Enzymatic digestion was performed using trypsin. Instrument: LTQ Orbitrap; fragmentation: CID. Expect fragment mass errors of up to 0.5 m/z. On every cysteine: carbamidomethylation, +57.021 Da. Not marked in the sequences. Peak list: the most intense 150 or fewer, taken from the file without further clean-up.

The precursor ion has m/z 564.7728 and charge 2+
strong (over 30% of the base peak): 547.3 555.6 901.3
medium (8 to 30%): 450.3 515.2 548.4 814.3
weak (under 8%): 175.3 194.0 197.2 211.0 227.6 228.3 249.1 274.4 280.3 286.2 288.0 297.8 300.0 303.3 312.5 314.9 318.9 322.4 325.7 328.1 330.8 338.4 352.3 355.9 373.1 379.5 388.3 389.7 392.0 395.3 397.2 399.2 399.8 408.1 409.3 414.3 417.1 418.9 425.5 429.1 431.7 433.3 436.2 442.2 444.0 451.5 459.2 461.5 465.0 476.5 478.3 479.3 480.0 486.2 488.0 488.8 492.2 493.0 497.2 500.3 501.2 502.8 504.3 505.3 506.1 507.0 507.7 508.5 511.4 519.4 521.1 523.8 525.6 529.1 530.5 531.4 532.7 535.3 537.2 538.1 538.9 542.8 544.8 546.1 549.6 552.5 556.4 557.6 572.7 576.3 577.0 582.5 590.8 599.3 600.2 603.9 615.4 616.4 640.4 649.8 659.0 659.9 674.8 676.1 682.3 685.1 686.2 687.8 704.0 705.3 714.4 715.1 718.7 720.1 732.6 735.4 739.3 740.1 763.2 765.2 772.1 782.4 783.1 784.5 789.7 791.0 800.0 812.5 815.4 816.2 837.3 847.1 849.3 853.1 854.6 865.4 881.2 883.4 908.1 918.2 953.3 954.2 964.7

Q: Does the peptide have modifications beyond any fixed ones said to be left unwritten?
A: Yes, it carries oxidation on M5.

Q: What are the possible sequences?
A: VQSEM[Oxidation]LSYR (near certain)

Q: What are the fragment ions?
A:
901.3: y7
555.6: precursor-H2O 2+
515.2: y8 2+
814.3: y6
685.1: y5
175.3: y1
228.3: b2
211.0: b2-NH3
883.4: y7-H2O
815.4: y6 13C
686.2: y5 13C

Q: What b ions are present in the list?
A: b2.

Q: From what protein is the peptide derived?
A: Phosphoserine aminotransferase (serC, A0A2T5IN74), residues 22 to 30.